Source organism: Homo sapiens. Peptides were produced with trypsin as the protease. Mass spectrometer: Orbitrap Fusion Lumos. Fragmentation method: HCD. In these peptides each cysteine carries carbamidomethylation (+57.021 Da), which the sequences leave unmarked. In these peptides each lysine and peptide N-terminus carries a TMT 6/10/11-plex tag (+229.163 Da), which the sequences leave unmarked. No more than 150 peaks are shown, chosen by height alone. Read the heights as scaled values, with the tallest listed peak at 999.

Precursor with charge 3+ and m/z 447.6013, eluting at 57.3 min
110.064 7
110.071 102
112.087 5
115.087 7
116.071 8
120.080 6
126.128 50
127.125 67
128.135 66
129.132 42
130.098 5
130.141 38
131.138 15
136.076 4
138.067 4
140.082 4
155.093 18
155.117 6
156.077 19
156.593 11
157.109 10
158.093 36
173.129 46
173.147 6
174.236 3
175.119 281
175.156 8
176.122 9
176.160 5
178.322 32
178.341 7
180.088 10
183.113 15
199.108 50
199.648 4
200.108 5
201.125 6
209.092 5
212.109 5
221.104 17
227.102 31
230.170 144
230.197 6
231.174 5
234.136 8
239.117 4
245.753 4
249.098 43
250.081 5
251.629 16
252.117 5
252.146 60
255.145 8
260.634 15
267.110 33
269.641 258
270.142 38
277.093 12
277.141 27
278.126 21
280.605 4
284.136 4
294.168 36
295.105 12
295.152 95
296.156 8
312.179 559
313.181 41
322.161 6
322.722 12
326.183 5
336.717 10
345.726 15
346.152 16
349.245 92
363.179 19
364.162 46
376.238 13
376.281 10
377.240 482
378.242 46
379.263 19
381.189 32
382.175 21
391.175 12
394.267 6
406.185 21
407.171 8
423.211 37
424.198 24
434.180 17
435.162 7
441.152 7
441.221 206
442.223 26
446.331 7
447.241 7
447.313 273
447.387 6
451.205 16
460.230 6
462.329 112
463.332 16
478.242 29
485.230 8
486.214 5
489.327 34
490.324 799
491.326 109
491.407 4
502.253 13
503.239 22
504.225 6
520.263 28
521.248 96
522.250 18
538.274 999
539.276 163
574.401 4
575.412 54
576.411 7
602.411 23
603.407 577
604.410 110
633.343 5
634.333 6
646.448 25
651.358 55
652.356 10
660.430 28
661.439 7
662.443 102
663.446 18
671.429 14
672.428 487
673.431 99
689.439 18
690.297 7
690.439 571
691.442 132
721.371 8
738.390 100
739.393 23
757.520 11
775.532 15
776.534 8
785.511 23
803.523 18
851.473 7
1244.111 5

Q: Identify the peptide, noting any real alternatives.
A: FLLSLPEHR
ID confidence: very strong

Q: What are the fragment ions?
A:
- y1, 175.119
- y2, 312.179
- y2 2+, 156.593
- y3, 441.221
- y4, 538.274
- y4 2+, 269.641
- y5, 651.358
- y5 2+, 326.183
- y6, 738.390
- y7, 851.473
- b1, 377.240
- b2, 490.324
- b3, 603.407
- b4, 690.439
- b5, 803.523
- y1-H2O, 157.109
- y1-NH3, 158.093
- y2-H2O, 294.168
- y2-NH3, 295.152
- y3-H2O, 423.211
- y3-NH3, 424.198
- y3-H2O 2+, 212.109
- y4-H2O, 520.263
- y4-NH3, 521.248
- y4-H2O 2+, 260.634
- y5-H2O, 633.343
- y5-NH3, 634.333
- b4-H2O, 672.428
- b5-H2O, 785.511
- a1, 349.245
- a2, 462.329
- a3, 575.412
- a4, 662.443
- a5, 775.532
- int LS-CO, 173.129
- int LS-H2O, 183.113
- int PE-CO, 199.108
- int LS, 201.125
- int PE-H2O, 209.092
- int PE, 227.102
- int EH-CO, 239.117
- int EH-H2O, 249.098
- int EH, 267.110
- int PEH-H2O, 346.152
- int PEH, 364.162
- immonium H, 110.071
- immonium R-NH3, 112.087
- immonium F, 120.080
- intact tag, 230.170
- reporter ion, 126.128
- reporter ion, 127.125
- reporter ion, 128.135
- reporter ion, 129.132
- reporter ion, 130.141
- reporter ion, 131.138
- y1 M+1, 176.122
- intact tag M+1, 231.174
- y4 2+ M+1, 270.142
- y2-NH3 M+1, 296.156
- y2 M+1, 313.181
- b1 M+1, 378.242
- y3 M+1, 442.223
- a2 M+1, 463.332
- b2 M+1, 491.326
- y4-NH3 M+1, 522.250
- y4 M+1, 539.276
- a3 M+1, 576.411
- b3 M+1, 604.410
- y5 M+1, 652.356
- a4 M+1, 663.446
- b4-H2O M+1, 673.431
- b4 M+1, 691.442
- y6 M+1, 739.393
- a5 M+1, 776.534

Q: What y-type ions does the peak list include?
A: y1, y2, y3, y4, y5, y6 and y7.

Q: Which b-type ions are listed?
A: b1, b2, b3, b4 and b5.